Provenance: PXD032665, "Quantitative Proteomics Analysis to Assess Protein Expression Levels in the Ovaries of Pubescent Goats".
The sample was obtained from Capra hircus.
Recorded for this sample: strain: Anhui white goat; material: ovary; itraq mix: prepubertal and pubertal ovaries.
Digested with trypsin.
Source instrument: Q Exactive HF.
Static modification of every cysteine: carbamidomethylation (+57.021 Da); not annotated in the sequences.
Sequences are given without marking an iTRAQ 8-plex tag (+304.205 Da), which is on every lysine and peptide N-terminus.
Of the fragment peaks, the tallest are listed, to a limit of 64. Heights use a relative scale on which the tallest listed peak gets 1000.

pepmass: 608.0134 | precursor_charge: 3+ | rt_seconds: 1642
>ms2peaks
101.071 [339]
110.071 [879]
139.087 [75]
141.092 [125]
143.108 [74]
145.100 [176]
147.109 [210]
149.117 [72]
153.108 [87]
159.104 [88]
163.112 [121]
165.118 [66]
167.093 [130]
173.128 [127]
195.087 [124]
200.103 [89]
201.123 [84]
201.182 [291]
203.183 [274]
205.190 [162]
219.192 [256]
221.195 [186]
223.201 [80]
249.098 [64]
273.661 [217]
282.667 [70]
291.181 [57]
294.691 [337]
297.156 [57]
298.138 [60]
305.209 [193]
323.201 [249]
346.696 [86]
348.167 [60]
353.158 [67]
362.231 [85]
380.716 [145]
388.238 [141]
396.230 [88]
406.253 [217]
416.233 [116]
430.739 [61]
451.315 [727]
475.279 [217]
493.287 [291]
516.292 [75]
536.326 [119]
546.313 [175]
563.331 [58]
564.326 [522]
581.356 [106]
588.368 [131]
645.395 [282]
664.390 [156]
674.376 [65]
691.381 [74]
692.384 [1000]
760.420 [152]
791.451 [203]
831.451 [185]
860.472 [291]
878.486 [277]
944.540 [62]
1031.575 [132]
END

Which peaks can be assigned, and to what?
101.071 imm(Q); 110.071 imm(H); 167.093 int. GH-CO; 173.128 int. SL-CO; 195.087 int. GH; 200.103 int. AQ; 201.123 int. SL; 294.691 y2 2+; 305.209 intact tag; 323.201 y3 2+; 380.716 y4 2+; 406.253 b1; 416.233 y5 2+; 451.315 y1; 475.279 b2-H2O; 493.287 b2; 516.292 y7 2+; 536.326 a3; 546.313 b3-H2O; 564.326 b3; 588.368 y2; 645.395 y3; 664.390 a4; 674.376 b4-H2O; 692.384 b4; 760.420 y4; 791.451 b5; 831.451 y5; 860.472 b6-H2O; 878.486 b6; 944.540 y6; 1031.575 y7

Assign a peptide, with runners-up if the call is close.
TSAQVSLADGHK, probability 99%

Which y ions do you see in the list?
y1, y2, y3, y4, y5, y6 and y7.

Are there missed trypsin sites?
Missed cleavages: none.

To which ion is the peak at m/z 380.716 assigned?
The ion y4 2+ gives the peak at m/z 380.716; it corresponds to the last 4 residues (DGHK), charge 2+.

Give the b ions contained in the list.
b1, b2, b3, b4, b5 and b6.